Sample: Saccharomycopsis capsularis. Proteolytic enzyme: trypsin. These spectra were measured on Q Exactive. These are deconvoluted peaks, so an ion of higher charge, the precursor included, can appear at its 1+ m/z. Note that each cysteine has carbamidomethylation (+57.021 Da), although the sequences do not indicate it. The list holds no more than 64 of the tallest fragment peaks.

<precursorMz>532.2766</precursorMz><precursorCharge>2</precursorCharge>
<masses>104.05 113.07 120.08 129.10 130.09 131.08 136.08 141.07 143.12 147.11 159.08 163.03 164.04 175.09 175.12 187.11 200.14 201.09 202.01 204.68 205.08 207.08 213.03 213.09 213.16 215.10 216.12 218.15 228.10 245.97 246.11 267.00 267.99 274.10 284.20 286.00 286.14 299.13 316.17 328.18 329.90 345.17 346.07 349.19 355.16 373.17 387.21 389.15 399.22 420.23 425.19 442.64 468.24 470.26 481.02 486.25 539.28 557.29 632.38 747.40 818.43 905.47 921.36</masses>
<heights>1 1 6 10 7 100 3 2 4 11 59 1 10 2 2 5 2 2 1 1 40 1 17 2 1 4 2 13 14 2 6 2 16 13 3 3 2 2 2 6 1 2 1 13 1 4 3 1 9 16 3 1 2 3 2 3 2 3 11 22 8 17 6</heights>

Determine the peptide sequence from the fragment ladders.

Neutral mass 1062.539 Da (precursor m/z 532.2766, 2+).

y series (read from the C-terminus; start 19.018, water plus a proton):
y1 147.11: +128.09 = K
y2 218.15: +71.04 = A
y3 349.19: +131.04 = M
y4 420.23: +71.04 = A
y6 632.38: +212.15 = tentatively L/I + V, order unknown
y7 747.40: +115.02 = D
y8 818.43: +71.03 = A
y9 905.47: +87.04 = S
Remaining mass between the last y ion and MH+: 158.08 = tentatively A + S, or G + T, order unknown

The b series is read from the N-terminus and starts from a proton (1.007):
b2 159.08: +158.07 = tentatively A + S, or G + T, order unknown
b3 246.11: +87.03 = S

From these steps alone: <158.07>SAD<212.15>AMAK.

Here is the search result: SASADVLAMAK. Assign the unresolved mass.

SA weighs 158.069, for the gap of 158.07.
VL weighs 212.152, for the gap of 212.15.
Calculated mass 1062.538 Da; observed 1062.539 Da.

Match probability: 0.99
Fragment ions:
104.05,immonium M
129.10,y1-H2O
130.09,y1-NH3
131.08,a2
141.07,b2-H2O
147.11,y1
159.08,b2
187.11,int DV-CO
200.14,y2-H2O
213.16,int VL
215.10,int DV
218.15,y2
228.10,b3-H2O
246.11,b3
274.10,int SAD
284.20,int VLA
286.14,int ADV
299.13,b4-H2O
316.17,int LAM
328.18,int DVL
349.19,y3
373.17,int SADV
387.21,int LAMA
399.22,int ADVL
420.23,y4
632.38,y6
747.40,y7
818.43,y8
905.47,y9